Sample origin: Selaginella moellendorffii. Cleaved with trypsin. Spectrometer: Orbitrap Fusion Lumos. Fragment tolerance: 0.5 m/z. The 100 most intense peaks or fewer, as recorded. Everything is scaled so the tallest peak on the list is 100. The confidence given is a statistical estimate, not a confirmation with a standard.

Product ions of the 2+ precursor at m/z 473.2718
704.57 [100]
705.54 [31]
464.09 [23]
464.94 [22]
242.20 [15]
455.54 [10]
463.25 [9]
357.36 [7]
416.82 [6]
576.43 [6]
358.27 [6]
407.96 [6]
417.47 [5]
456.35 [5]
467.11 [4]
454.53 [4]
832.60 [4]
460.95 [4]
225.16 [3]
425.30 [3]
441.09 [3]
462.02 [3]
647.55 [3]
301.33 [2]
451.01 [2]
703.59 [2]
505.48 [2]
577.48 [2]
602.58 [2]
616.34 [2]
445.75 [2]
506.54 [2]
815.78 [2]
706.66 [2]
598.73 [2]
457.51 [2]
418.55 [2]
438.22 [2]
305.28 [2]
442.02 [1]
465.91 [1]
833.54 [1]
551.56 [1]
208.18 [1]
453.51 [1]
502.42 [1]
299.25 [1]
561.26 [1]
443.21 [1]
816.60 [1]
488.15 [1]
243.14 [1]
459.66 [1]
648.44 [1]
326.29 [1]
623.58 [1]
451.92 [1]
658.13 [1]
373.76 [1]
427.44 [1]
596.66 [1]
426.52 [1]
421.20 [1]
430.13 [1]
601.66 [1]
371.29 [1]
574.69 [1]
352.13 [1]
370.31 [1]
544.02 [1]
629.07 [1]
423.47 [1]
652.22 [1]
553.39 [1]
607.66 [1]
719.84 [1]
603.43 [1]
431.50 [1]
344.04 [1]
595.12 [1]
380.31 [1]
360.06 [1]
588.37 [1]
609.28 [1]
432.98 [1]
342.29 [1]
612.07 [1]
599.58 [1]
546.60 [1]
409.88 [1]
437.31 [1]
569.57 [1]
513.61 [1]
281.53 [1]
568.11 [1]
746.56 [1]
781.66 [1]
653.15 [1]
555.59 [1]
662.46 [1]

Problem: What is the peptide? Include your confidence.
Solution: IQGAASISAK (prob. 99%)

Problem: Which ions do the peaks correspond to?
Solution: b2-NH3 = 225.16; b2 = 242.20; y9^2 = 416.82; prec-H2O^2 = 464.09; y5 = 505.48; y6 = 576.43; y6+i = 577.48; y7 = 647.55; y7+i = 648.44; y8 = 704.57; y8+i = 705.54; y9 = 832.60; y9+i = 833.54

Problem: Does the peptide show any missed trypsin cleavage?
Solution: Missed cleavages: none.

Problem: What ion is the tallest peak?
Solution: You are looking at y8 at m/z 704.57, which corresponds to the last 8 residues (GAASISAK), charge 1+.